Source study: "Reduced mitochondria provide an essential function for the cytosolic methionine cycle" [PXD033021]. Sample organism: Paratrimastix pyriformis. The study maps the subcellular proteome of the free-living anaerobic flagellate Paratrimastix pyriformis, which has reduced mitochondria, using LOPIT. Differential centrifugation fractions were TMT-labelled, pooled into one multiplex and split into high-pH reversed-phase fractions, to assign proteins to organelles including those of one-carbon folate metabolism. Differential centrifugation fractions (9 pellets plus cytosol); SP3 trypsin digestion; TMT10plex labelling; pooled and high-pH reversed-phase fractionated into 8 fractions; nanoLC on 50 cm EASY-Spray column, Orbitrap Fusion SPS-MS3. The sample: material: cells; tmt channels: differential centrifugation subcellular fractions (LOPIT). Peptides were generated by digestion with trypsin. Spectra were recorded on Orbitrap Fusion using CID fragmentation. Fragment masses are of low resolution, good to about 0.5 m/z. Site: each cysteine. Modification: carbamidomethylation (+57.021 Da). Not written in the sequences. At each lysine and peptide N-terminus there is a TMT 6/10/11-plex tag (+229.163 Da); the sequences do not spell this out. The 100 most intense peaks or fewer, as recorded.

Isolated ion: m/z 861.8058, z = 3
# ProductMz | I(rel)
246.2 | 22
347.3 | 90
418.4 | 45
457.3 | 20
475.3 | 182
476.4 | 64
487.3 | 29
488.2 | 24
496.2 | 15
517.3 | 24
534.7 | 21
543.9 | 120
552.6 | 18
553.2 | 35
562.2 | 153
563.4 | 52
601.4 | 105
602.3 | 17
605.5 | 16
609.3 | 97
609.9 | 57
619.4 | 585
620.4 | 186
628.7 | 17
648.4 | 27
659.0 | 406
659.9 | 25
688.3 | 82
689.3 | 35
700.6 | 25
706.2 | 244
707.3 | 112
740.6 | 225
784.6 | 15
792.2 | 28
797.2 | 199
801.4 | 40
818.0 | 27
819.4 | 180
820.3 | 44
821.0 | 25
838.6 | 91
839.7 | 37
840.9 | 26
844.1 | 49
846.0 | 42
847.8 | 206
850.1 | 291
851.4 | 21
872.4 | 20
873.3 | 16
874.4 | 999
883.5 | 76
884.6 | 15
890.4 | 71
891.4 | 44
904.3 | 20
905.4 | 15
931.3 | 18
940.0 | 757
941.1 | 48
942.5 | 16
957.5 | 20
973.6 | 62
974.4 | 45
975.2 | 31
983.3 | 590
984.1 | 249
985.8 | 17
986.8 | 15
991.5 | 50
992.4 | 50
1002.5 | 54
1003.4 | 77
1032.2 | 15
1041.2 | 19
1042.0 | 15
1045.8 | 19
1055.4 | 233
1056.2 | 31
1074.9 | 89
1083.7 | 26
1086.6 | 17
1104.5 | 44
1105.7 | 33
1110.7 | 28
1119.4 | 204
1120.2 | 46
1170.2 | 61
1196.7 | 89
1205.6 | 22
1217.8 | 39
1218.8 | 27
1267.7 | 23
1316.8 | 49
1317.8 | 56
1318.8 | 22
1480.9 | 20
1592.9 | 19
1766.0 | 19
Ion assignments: 246.2 [y_2] | 347.3 [y_3] | 418.4 [y_4] | 475.3 [y_5] | 562.2 [y_6] | 619.4 [y_7] | 706.2 [y_8] | 819.4 [y_9] | 890.4 [y_10] | 1267.7 [y_13] | 648.4 [b_4] | 1217.8 [b_10] | 609.3 [b_10++] | 1316.8 [b_11] | 659.0 [b_11++] | 847.8 [b_14++] | 940.0 [b_16++] | 983.3 [b_17++] | 1055.4 [b_19++] | 1083.7 [b_20++] | 1119.4 [b_21++] | 457.3 [y_5-H2O] | 601.4 [y_7-H2O] | 688.3 [y_8-H2O] | 801.4 [y_9-H2O] | 872.4 [y_10-H2O] | 838.6 [b_14-H2O++] | 874.4 [b_15-H2O++] | 1002.5 [b_18-H2O++] | 1074.9 [b_20-H2O++] | 740.6 [y_15++ or b_12++] | 797.2 [y_16++ or b_13++] | 476.4 [y_5 M+1] | 563.4 [y_6 M+1] | 602.3 [y_7-H2O M+1] | 620.4 [y_7 M+1] | 707.3 [y_8 M+1] | 820.3 [y_9 M+1] | 891.4 [y_10 M+1] | 1218.8 [b_10 M+1]
Plausible peptides:
1. EAFAAGQSLLVYLTALSGSGATAR - very high, 98%
Precursor mass error: +1.9 ppm
Intensity explained: 73%
Backbone bonds with an ion: 12 of 23
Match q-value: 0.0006
From protein: Uncharacterized protein (PAPYR_5575, A0ABQ8UHA3)
Organism: Paratrimastix pyriformis
Measured neutral mass: 2582.396 Da
Order taken from the database: E1-A4, A5-L10, Y12-T14, A23-R24